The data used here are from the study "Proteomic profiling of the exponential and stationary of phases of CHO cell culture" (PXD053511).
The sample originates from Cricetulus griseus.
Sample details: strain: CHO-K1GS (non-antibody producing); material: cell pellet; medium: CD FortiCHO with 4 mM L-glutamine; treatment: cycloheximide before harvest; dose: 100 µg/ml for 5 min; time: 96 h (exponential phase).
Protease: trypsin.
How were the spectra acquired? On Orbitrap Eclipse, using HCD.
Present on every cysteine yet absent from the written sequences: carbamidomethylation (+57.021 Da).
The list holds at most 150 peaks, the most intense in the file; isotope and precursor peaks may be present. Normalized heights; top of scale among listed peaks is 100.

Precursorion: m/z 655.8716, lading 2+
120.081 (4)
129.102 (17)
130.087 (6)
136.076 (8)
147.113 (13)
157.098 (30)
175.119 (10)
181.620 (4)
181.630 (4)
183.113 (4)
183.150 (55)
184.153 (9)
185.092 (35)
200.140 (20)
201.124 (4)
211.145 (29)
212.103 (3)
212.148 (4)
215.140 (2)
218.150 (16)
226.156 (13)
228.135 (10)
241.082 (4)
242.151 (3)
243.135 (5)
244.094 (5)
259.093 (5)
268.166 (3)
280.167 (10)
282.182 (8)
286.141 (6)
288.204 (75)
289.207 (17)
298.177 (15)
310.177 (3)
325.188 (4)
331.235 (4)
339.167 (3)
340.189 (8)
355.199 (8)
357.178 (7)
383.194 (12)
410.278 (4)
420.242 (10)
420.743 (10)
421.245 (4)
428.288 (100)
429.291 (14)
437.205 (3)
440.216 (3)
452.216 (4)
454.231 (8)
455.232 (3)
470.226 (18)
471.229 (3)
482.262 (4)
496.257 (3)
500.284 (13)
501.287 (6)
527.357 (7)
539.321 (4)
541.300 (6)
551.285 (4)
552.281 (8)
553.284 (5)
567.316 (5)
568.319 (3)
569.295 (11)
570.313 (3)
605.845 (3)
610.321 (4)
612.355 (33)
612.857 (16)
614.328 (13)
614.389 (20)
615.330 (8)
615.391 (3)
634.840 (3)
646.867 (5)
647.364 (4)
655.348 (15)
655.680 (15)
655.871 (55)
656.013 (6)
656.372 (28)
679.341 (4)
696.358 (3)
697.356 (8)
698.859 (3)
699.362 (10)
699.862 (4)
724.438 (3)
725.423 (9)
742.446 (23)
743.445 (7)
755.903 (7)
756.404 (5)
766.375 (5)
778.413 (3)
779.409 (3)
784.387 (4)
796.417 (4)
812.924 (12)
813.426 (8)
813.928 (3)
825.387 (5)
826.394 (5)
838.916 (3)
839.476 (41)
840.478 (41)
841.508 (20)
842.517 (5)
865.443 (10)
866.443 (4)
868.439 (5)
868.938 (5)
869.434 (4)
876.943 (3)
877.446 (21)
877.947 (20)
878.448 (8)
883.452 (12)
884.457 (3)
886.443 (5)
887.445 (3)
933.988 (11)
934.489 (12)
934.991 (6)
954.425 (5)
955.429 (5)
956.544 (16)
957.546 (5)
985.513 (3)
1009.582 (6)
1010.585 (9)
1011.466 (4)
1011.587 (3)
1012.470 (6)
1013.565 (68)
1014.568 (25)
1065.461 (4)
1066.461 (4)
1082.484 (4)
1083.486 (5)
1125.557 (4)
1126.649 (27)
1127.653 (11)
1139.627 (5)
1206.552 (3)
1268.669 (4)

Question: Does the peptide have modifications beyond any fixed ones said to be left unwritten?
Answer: No, nothing to report.

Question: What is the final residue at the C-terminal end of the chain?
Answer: K = lysine.

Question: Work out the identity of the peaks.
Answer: y1-H2O at 129.102; y1-NH3 at 130.087; y1 at 147.113; a2 at 157.098; b2 at 185.092; y2-H2O at 200.140; y2-NH3 at 201.124; y2 at 218.150; VQ internal at 228.135; PLG internal at 268.166; b3-H2O at 280.167; PLA internal at 282.182; LGD internal at 286.141; b3 at 298.177; y3 at 331.235; b4 at 355.199; PLGD internal at 383.194; y4-H2O at 410.278; y4 at 428.288; y4 isotope at 429.291; b5-H2O at 452.216; b5 at 470.226; b5 isotope at 471.229; PLGDV internal at 482.262; y5 at 527.357; a6 at 541.300; b6-H2O at 551.285; b6 at 569.295; PLGDVQ internal at 610.321; y12++ at 612.355; y12++ isotope at 612.857; y6 at 614.389; y6 isotope at 615.391; p-H2O++ at 646.867; p-H2O++ isotope at 647.364; p++ at 655.871; p++ isotope at 656.372; b7-H2O at 679.341; b7 at 697.356; y7-H2O at 724.438; y7-NH3 at 725.423; y7 at 742.446; y7 isotope at 743.445; b8-H2O at 766.375; b8 at 784.387; b9-H2O at 865.443; b9-H2O isotope at 866.443; b9 at 883.452; b9 isotope at 884.457; y9 at 956.544; y9 isotope at 957.546; y10 at 1013.565; y10 isotope at 1014.568; y11 at 1126.649; y11 isotope at 1127.653

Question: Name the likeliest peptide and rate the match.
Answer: SPLGDVQSVPLAK - secure
Further peaks fit a co-eluting peptide: PLENLEEEGLPKNPDLR (3+, m/z 655.01): y1 at 175.119; b2 at 211.145; y2 at 288.204; b3 at 340.189; b4 at 454.231; y4 at 500.284; b5 at 567.316; y5 at 614.328; b6 at 696.358; y7 at 839.476; y9 at 1009.582; b9 at 1011.466